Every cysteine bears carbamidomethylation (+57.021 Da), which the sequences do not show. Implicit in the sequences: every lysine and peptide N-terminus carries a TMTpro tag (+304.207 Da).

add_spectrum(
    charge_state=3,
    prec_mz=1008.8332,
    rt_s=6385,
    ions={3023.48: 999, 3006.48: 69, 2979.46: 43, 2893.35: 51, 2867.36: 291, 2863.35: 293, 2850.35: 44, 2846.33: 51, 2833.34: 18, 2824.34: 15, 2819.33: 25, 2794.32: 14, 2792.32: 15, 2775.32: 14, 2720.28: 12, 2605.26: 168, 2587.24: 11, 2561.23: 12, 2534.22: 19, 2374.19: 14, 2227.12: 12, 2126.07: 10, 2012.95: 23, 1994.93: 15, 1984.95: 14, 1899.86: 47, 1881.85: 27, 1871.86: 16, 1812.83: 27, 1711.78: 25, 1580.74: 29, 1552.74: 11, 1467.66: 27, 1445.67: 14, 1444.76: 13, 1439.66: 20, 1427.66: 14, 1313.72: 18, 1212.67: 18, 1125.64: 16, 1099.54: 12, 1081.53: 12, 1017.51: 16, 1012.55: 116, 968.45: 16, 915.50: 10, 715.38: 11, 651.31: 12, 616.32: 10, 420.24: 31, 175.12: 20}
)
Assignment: no reliable match
Neutral mass: 3023.478 Da

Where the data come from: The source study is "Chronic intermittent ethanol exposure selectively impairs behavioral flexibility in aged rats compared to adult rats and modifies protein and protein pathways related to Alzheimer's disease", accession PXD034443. The sample was prepared from Rattus norvegicus. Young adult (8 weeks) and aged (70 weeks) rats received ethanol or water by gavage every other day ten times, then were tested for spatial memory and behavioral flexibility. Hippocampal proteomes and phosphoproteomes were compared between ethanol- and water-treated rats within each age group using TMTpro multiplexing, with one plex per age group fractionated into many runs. Conditions of this sample: material: hippocampus; time: aged (70 weeks old at start); tmt mix: ethanol gavage and water gavage rats; fraction: 4. Protease for the digest: trypsin. Tandem mass spectra were obtained on Q Exactive HF.